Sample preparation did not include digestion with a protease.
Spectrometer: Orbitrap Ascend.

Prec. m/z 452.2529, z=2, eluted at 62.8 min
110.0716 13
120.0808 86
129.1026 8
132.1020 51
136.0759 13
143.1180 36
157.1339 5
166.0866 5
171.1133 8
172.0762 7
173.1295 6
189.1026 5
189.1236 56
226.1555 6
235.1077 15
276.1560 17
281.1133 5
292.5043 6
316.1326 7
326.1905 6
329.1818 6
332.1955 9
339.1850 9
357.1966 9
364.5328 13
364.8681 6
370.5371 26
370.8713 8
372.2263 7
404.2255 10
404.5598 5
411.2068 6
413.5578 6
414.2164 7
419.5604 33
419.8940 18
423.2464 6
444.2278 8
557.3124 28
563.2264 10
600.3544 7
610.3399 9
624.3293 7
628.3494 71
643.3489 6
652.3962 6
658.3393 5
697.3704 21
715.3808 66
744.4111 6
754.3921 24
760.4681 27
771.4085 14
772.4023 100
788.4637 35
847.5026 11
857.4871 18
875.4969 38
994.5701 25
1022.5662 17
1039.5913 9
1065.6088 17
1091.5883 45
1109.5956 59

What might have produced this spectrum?
* KPMSLASGL (prob. 99%)

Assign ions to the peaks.
772.40 b8, 628.35 b6, 715.38 b7, 189.12 y2, 132.10 y1, 557.31 b5, 754.39 b8-H2O, 697.37 b7-H2O, 276.16 y3, 339.19 b3-H2O, 610.34 b6-H2O, 357.20 b3, 171.11 y2-H2O, 444.23 b4, 316.13 int PMS, 600.35 a6, 329.18 y4-H2O, 744.41 a8, 226.16 b2

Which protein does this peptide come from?
Microtubule-associated protein 4 (MAP4, P27816), residues 739 to 747.

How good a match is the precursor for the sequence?
By calculation the m/z is 452.2520, which means an error of +1.9 ppm.

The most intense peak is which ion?
m/z 772.4023 represents b8, namely the first 8 residues (KPMSLASG), charge 1+.